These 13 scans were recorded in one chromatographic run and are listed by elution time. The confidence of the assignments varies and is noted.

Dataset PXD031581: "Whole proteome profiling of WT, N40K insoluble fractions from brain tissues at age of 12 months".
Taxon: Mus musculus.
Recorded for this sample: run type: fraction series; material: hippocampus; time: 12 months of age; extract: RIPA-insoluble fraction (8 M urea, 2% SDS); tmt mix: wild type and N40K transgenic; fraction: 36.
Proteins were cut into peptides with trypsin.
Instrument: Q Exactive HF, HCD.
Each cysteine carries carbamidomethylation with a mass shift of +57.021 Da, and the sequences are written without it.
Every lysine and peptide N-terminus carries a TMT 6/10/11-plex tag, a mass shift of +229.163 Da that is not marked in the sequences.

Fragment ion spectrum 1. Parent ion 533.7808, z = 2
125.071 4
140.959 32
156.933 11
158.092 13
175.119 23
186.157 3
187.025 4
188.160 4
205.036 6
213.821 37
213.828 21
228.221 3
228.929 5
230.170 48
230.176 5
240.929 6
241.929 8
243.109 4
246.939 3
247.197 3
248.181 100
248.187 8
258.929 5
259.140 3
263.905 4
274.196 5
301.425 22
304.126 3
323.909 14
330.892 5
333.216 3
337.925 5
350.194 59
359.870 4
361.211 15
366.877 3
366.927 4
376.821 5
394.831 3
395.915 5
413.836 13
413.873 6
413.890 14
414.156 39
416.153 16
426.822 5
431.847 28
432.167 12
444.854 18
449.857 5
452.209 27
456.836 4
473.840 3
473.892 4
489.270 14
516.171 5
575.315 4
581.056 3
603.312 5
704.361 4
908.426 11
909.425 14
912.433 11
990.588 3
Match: MQNTSTR 55%
Explained peaks:
230.170 → tag ion
175.119 → y1
361.211 → b1
489.270 → b2
158.092 → y1-NH3
603.312 → b3
704.361 → b4
575.315 → a3
259.140 → y2-NH3
333.216 → a1

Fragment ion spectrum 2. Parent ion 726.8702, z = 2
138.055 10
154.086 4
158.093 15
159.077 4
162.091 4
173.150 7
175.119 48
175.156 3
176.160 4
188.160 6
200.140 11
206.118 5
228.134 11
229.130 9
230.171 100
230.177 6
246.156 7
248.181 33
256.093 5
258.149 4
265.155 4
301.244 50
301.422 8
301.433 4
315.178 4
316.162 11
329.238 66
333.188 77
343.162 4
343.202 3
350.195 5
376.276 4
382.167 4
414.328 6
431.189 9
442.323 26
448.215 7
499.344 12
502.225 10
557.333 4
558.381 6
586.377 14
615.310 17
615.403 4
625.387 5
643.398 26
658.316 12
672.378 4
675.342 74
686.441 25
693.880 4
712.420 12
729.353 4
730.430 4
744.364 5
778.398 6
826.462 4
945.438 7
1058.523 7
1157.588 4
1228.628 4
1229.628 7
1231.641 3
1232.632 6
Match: none found

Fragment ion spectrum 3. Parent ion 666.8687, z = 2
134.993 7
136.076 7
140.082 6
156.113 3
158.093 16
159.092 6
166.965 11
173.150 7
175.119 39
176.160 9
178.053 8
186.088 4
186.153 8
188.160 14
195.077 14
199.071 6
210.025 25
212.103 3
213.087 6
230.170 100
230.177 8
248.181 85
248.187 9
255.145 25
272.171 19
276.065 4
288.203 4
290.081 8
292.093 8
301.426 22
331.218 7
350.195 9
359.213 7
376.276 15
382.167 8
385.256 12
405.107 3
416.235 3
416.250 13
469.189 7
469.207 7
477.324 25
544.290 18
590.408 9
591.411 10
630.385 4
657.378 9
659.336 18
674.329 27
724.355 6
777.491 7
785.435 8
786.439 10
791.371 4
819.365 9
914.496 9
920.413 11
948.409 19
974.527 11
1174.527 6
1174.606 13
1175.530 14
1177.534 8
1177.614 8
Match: EGQIPM[Oxidation]TRR 75%
Explained peaks:
230.170 → tag ion
175.119 → y1
659.336 → y5-NH3
544.290 → b3
158.093 → y1-NH3
974.527 → y8
657.378 → b4
331.218 → y2
359.213 → b1
416.235 → b2

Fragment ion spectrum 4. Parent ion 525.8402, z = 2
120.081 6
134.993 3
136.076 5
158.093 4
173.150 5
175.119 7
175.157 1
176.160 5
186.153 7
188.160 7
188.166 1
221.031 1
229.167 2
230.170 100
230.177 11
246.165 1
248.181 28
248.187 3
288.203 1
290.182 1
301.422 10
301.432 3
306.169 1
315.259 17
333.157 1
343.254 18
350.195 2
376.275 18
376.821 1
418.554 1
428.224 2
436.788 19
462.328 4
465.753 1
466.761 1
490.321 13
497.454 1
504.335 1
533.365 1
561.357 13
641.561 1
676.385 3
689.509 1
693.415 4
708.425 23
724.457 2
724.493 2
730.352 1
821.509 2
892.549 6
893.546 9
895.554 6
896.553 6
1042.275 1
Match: no reliable match

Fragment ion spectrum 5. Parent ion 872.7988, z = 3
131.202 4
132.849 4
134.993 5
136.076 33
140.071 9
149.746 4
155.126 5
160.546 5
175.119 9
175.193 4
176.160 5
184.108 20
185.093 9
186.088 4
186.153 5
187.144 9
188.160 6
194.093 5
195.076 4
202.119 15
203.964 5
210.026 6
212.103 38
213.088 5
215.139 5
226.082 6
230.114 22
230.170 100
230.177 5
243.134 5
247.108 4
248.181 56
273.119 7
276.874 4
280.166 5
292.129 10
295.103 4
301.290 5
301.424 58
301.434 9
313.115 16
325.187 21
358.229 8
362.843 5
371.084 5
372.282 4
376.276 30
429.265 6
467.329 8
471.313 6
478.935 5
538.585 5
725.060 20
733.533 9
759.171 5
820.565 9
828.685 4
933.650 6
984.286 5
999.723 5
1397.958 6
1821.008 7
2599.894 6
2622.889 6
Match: unknown

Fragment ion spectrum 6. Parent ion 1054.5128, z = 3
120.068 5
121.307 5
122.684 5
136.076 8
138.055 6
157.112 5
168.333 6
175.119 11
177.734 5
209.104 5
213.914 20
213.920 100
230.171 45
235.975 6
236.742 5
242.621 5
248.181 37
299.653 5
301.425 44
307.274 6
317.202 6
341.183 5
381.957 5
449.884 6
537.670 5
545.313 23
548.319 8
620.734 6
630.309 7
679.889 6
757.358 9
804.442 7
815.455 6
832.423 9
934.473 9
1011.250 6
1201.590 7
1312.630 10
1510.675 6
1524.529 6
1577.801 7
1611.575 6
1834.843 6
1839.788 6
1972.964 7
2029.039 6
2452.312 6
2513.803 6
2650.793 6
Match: not identified

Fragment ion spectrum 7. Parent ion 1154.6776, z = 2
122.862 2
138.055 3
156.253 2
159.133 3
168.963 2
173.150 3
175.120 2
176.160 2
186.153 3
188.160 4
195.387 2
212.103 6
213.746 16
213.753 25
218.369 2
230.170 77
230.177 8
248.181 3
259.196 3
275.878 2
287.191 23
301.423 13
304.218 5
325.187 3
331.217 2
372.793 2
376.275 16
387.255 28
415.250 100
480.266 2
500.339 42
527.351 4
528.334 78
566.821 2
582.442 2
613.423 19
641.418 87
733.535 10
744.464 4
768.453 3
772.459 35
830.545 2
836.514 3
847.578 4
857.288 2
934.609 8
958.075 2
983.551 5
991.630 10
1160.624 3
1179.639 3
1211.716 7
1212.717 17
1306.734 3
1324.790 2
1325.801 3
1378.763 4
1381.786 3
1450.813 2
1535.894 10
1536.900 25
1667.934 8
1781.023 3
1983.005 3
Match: unidentified
Part of the spectrum fits: GQILMPNIGYGSNKK (2+), giving y1 376.275, b2 415.250, b3 528.334, b4 641.418, y2 733.535, b5 772.459, y3 847.578, y4 934.609, b7 983.551, y5 991.630, y7 1211.716, y10 1535.894

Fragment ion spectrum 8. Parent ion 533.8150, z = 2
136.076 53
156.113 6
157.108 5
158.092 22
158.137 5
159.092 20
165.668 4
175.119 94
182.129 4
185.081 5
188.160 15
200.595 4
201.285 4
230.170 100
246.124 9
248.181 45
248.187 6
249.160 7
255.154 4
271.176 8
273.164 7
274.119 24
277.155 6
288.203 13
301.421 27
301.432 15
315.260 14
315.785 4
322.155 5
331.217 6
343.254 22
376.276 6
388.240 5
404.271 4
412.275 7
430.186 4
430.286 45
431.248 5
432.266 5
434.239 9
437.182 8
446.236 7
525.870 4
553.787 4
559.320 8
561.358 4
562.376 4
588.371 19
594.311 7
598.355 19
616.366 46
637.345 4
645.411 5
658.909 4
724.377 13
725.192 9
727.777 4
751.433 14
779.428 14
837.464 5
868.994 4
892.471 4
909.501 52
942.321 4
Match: unknown

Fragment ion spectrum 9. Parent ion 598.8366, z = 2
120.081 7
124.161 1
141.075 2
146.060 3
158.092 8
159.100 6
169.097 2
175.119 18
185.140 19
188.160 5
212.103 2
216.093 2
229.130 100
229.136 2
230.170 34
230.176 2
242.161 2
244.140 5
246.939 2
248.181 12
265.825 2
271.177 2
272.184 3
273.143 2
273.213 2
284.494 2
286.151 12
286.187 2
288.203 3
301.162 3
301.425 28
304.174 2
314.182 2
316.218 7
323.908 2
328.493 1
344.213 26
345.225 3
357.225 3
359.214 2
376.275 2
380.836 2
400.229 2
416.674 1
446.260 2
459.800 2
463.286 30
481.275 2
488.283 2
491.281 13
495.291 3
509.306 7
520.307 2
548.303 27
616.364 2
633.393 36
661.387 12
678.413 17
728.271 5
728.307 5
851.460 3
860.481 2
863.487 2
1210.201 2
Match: no peptide assigned

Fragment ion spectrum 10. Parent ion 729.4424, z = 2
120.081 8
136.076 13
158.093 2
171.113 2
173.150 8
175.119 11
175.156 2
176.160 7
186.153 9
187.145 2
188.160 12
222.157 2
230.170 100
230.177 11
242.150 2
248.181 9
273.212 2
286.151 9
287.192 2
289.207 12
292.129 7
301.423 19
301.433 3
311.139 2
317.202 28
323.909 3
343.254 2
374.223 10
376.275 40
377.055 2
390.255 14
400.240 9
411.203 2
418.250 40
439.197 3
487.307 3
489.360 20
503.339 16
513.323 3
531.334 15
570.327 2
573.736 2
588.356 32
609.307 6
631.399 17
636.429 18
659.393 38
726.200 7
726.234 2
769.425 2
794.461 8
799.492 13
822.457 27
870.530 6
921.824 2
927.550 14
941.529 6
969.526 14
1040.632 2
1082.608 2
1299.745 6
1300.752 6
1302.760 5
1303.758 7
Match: STIGAYFLK 90%
Elemental formula: C64[13C]8H114N12[15N]2O17; Monoisotopic mass: 1456.8695 Da; Matched intensity: 75%
Explained peaks:
230.170 → tag ion
418.250 → b2
376.275 → y1
659.393 → b5
588.356 → b4
317.202 → b1
822.457 → b6
489.360 → y2
636.429 → y3
631.399 → a5
503.339 → a3
531.334 → b3
390.255 → a2
927.550 → y6
969.526 → b7
799.492 → y4
136.076 → Imm-Y
289.207 → a1
400.240 → b2-H2O
794.461 → a6
120.081 → Imm-F
292.129 → int(GAY)
941.529 → a7
870.530 → y5
513.323 → b3-H2O
439.197 → int(GAYF)
1082.608 → b8
311.139 → int(YF)
242.150 → int(IGA)
171.113 → int(IG)
1040.632 → y7

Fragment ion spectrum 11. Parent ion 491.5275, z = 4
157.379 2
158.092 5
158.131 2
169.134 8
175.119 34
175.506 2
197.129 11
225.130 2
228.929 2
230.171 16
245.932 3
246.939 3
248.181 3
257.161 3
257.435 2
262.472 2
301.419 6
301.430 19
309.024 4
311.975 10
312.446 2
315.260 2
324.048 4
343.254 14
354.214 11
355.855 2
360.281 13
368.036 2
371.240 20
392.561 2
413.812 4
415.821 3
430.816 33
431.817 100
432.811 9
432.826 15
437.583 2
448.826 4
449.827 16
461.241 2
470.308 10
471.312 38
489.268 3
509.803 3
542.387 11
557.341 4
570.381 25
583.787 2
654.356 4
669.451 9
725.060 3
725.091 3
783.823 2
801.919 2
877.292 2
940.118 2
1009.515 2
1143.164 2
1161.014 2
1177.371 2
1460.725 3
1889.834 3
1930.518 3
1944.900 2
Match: no reliable match

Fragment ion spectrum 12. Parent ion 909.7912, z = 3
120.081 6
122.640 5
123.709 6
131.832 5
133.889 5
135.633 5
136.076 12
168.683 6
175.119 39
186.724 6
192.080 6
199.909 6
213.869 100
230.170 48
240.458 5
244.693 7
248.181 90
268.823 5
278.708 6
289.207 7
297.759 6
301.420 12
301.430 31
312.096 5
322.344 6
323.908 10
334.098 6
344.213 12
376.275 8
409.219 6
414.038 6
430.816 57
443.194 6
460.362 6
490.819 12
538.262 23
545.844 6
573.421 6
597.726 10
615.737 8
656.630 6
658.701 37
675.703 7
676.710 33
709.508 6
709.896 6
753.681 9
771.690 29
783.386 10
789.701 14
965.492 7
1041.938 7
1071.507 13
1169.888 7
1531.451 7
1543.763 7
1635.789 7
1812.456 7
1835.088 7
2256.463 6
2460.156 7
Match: unidentified

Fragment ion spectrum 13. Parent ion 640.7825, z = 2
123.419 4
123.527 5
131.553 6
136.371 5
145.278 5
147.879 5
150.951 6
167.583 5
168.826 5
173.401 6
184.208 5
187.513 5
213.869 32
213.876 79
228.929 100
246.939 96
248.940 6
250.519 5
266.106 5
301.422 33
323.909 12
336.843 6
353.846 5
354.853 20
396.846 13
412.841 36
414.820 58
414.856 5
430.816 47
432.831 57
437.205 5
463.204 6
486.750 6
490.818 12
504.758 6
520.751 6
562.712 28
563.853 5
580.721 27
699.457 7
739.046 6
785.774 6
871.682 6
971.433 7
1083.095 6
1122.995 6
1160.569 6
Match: no confident match